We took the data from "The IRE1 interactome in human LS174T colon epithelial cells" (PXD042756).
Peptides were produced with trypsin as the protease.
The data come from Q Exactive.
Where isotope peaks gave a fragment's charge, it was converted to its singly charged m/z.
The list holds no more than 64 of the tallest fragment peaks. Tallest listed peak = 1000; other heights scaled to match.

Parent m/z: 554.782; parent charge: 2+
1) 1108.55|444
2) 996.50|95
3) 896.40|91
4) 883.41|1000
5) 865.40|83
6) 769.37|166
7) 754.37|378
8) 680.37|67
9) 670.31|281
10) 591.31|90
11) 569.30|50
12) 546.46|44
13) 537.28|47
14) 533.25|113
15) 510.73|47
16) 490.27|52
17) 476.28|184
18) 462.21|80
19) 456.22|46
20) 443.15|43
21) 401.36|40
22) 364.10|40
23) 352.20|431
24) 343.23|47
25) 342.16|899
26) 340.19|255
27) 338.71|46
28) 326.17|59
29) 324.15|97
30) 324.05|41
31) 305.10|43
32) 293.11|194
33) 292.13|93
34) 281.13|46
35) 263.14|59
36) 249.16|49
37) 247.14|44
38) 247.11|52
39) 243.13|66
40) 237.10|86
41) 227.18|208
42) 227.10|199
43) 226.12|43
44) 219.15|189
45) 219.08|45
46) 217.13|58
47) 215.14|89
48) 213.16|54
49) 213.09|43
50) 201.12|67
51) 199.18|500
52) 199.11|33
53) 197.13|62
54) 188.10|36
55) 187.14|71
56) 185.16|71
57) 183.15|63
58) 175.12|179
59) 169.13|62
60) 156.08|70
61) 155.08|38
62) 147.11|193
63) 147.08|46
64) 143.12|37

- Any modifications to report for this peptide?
  No, none to report.

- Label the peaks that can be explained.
  175.12 = y1 +R, 462.21 = y4 +SPC, 533.25 = y5 +A, 670.31 = y6 +H, 769.37 = y7 +V, 227.10 = b2 +PE, 340.19 = b3 +L, 199.11 = a2, 1108.55 = precursor

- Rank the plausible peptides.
  PELVHASPCR (confidence 99%)

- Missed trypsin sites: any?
  None were missed.

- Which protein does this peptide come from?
  Serine/threonine-protein kinase/endoribonuclease IRE2 (ERN2, Q76MJ5), residues 109 to 118.

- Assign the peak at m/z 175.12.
  The identity of the m/z 175.12 peak is y1: the last residue (R), charge 1+.

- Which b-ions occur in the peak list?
  b2 and b3.